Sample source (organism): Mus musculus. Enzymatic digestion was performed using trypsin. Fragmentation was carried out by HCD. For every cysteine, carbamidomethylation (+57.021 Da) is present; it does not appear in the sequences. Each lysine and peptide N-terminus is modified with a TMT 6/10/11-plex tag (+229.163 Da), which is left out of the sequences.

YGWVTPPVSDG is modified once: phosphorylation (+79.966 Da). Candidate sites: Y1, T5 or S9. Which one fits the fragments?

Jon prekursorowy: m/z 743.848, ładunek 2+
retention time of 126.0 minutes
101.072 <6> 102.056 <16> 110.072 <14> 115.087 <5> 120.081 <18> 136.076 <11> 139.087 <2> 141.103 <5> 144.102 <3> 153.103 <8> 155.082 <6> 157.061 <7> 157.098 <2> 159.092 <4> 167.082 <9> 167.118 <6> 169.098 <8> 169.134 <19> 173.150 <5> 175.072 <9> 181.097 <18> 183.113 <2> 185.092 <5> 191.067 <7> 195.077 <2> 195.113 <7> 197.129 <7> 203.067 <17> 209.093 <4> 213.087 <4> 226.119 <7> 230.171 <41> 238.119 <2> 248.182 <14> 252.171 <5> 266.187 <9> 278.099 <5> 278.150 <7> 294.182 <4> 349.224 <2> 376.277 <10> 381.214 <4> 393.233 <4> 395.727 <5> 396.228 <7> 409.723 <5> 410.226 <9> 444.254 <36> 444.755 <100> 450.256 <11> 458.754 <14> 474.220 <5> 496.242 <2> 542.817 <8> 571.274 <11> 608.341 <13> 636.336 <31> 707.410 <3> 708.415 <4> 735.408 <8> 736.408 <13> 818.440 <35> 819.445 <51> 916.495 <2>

The signal assigned to b(2) at 450.256, b(3) at 636.336 and b(4) at 735.408 is compatible with T5 and not with Y1. When tested against y(3) at 278.099, y(5) at 474.220 and y(6) at 571.274, the placement at T5 holds and the placement at S9 does not. The modification sits at T5, so the peptide is YGWVT[+79.9663]PPVSDG.

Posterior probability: 99%
Matched peaks: 136.076 [Y immonium], 159.092 [W immonium], 191.067 [y(2)], 230.171 [tag ion], 278.099 [y(3)], 393.233 [b(1)], 450.256 [b(2)], 474.220 [y(5)], 571.274 [y(6)], 608.341 [a(3)], 636.336 [b(3)], 707.410 [a(4)], 735.408 [b(4)], 818.440 [b(5)-H3PO4]